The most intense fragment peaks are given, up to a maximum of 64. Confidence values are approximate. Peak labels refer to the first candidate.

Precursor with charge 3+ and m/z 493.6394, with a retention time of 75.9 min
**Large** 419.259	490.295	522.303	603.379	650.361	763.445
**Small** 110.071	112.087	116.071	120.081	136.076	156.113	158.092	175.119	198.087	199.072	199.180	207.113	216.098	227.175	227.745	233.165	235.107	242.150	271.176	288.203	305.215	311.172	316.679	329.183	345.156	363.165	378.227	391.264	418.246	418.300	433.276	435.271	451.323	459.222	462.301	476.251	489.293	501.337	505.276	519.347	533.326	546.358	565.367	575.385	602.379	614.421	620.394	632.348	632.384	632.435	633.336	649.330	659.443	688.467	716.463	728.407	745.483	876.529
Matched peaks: 490.295 -> b2 | 603.379 -> b3 | 650.361 -> y5 | 419.259 -> b1 | 763.445 -> y6 | 522.303 -> y4 | 876.529 -> y7 | 716.463 -> b4 | 462.301 -> a2 | 175.119 -> y1 | 575.385 -> a3 | 120.081 -> imm F | 633.336 -> y5-NH3 | 199.180 -> II-CO internal | 271.176 -> y2-NH3 | 435.271 -> y3 | 288.203 -> y2 | 235.107 -> SF internal | 305.215 -> intact tag | 418.246 -> y3-NH3 | 345.156 -> QSF-H2O internal | 158.092 -> y1-NH3 | 242.150 -> IQ internal | 632.348 -> y5-H2O | 316.679 -> y5-H2O^2 | 207.113 -> SF-CO internal | 216.098 -> QS internal | 198.087 -> QS-H2O internal | 363.165 -> QSF internal | 505.276 -> y4-NH3 | 391.264 -> a1 | 329.183 -> IQS internal | 112.087 -> imm R-NH3 | 227.175 -> II internal | 688.467 -> a4 | 476.251 -> IQSF internal | 311.172 -> IQS-H2O internal
Best candidate: [+304.2071]-NAIIIQSFIR
Certainty: 99%
Also possible: n/a
PTMs: a TMTpro tag on the N-terminus
Chemical formula: C62[13C]7H116N16[15N]2O17
Monoisotopic mass: 1477.8941 Da
Matched intensity: 83%
Taxon: Homo sapiens
Order taken from the database: none

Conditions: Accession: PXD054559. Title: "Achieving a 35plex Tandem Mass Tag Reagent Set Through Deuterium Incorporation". Sampled organism(s): Homo sapiens. Proteolysis: trypsin. Which fragmentation method? HCD.